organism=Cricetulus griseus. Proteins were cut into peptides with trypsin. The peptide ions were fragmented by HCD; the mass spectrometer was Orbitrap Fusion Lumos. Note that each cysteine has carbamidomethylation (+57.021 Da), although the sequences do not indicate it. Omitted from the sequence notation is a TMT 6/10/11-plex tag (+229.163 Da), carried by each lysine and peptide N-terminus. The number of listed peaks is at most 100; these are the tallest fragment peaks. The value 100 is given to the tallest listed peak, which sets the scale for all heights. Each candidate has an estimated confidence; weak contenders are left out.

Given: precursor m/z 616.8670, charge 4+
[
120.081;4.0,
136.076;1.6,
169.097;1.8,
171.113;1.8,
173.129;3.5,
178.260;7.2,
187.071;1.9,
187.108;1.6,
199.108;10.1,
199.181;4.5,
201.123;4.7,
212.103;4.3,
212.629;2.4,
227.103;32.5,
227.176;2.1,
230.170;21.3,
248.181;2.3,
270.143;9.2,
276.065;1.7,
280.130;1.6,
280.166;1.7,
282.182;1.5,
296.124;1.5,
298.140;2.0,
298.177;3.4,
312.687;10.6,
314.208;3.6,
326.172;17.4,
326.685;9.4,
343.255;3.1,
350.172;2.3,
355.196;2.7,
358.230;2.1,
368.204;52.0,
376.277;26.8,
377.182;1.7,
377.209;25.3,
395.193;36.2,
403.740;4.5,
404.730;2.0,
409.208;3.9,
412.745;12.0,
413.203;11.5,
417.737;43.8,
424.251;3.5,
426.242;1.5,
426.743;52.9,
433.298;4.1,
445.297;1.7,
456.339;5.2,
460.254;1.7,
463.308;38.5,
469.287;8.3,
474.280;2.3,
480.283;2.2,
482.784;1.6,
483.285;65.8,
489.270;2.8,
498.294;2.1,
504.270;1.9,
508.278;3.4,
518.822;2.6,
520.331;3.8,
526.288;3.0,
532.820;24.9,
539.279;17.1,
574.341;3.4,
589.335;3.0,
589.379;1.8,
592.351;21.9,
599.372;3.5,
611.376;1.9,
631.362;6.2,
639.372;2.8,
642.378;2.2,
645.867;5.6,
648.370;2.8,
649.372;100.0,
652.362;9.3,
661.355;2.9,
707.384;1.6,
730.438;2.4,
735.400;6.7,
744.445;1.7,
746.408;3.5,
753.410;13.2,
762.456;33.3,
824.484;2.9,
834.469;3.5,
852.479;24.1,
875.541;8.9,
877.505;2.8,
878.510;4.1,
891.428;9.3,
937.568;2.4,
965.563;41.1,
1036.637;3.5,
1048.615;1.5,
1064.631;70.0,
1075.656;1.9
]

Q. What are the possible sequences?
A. GHDITVLVPEVSLLLGESK
Estimated confidence: very strong
Other possibilities: none found

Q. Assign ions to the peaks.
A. 376.277: y1 +K | 463.308: y2 +S | 592.351: y3 +E | 649.372: y4 +G | 762.456: y5 +L | 875.541: y6 +L | 1075.656: y8 +SL | 424.251: b2 +GH | 212.629: b2^2+ | 539.279: b3 +D | 270.143: b3^2+ | 652.362: b4 +I | 326.685: b4^2+ | 753.410: b5 +T | 377.209: b5^2+ | 852.479: b6 +V | 426.743: b6^2+ | 965.563: b7 +L | 483.285: b7^2+ | 1064.631: b8 +V | 532.820: b8^2+ | 645.867: b10^2+ +PE | 445.297: y2-H2O | 574.341: y3-H2O | 631.362: y4-H2O | 744.445: y5-H2O | 735.400: b5-H2O | 368.204: b5-H2O^2+ | 834.469: b6-H2O | 417.737: b6-H2O^2+ | 474.280: b7-H2O^2+ | 824.484: a6 | 937.568: a7 | 1036.637: a8 | 169.097: VS-H2O internal | 171.113: LG internal | 173.129: TV-CO internal | 187.071: GE internal | 187.108: VS internal | 199.108: PE-CO internal | 199.181: LL-CO internal | 201.123: TV internal | 227.103: PE internal | 227.176: LL internal | 314.208: ITV internal | 326.172: VPE internal | 413.203: PEVS internal | 526.288: PEVSL internal | 639.372: PEVSLL internal | 230.170: intact tag

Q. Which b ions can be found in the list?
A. b2, b3, b4, b5, b6, b7, b8 and b10.

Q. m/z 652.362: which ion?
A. mz=652.362; ion=b4; description=the first 4 residues (GHDI), charge 1+

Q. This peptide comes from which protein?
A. UDP-glucuronosyltransferase (LOC100755423, A0A8C2L8W6), residues 55 to 73.

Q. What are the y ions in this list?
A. y1, y2, y3, y4, y5, y6 and y8.